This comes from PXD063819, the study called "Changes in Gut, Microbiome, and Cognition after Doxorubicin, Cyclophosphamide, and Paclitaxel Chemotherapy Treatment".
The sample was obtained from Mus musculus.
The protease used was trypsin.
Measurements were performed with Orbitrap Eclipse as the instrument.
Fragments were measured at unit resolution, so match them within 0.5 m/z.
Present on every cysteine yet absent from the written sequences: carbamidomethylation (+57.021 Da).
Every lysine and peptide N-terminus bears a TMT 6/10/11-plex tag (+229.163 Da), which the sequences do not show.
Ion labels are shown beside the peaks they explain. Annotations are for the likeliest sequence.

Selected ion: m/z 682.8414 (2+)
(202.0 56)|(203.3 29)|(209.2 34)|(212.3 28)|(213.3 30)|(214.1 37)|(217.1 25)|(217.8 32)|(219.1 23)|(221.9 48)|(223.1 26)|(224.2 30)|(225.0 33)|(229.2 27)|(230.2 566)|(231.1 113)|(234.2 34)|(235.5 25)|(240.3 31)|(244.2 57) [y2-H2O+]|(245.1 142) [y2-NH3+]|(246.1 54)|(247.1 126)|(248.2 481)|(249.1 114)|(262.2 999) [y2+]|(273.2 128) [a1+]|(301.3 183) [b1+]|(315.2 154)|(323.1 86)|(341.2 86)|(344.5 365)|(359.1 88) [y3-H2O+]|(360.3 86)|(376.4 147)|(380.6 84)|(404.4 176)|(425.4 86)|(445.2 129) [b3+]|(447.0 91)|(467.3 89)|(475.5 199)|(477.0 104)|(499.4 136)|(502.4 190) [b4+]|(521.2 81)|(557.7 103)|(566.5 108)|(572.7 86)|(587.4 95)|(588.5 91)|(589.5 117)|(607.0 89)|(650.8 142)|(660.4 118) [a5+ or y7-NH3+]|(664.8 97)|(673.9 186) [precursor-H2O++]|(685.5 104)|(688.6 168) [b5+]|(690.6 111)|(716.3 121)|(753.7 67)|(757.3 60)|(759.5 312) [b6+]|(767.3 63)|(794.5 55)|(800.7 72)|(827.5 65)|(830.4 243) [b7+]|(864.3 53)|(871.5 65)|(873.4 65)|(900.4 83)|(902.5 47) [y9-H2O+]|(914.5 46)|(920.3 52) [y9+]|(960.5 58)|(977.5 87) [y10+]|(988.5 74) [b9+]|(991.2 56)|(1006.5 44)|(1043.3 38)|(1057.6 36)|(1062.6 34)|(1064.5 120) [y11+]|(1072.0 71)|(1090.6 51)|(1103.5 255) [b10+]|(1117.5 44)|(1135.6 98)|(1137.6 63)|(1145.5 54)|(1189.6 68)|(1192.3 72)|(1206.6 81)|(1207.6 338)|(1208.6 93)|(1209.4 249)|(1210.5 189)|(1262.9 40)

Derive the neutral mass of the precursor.
Multiplying (m/z − 1.00728) by 2 gives a neutral mass of 1363.668 Da.

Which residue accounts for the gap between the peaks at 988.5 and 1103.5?
The residue mass of aspartate (D) is 115.0, which matches the gap of 115.0.

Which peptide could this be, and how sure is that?
  ASGGWAAASDSR (99%)

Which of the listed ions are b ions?
b1, b3, b4, b5, b6, b7, b9 and b10.

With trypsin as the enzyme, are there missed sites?
No.

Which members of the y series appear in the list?
y2, y9, y10 and y11.

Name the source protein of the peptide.
Glutathione hydrolase 1 proenzyme (Ggt1, Q60928), residues 549 to 560.